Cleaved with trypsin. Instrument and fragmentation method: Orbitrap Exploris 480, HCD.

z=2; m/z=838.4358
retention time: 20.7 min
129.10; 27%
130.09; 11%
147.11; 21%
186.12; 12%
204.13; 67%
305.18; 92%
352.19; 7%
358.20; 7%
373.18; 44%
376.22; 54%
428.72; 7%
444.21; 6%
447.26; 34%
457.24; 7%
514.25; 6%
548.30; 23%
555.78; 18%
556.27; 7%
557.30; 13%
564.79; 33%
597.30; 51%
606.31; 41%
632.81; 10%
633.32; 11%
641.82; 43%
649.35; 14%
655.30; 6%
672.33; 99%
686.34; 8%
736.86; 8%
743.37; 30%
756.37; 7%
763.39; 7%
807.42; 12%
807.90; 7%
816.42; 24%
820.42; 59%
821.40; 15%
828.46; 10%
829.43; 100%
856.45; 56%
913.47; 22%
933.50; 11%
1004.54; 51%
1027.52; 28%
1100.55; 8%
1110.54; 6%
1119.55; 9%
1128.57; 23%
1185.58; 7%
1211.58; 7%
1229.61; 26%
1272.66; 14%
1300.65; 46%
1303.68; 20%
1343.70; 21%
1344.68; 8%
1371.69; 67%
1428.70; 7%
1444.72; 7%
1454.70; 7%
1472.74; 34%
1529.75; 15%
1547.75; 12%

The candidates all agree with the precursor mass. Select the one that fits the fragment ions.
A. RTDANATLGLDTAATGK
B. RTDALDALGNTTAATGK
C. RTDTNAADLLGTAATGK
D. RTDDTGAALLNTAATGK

The answer is B.

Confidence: very strong
Peak assignments: y1-18 = 129.10, y1-17 = 130.09, y1 = 147.11, y2-18 = 186.12, y2 = 204.13, y3 = 305.18, y4-18 = 358.20, b3 = 373.18, y4 = 376.22, b8^2 = 428.72, b4 = 444.21, y5 = 447.26, b9^2 = 457.24, b10^2 = 514.25, y6 = 548.30, b11-18^2 = 555.78, b11-17^2 = 556.27, b5 = 557.30, b11^2 = 564.79, b12-18^2 = 606.31, b13-18^2 = 641.82, y7 = 649.35, b6-17 = 655.30, b6 = 672.33, b14^2 = 686.34, b15^2 = 736.86, b7 = 743.37, b16-18^2 = 756.37, y8 = 763.39, y9 = 820.42, parent-18^2 = 829.43, b8 = 856.45, b9 = 913.47, y10 = 933.50, y11 = 1004.54, b10 = 1027.52, b11-18 = 1110.54, b11 = 1128.57, b12 = 1229.61, a13 = 1272.66, b13 = 1300.65, y14 = 1303.68, b14 = 1371.69, b15 = 1472.74, b16 = 1529.75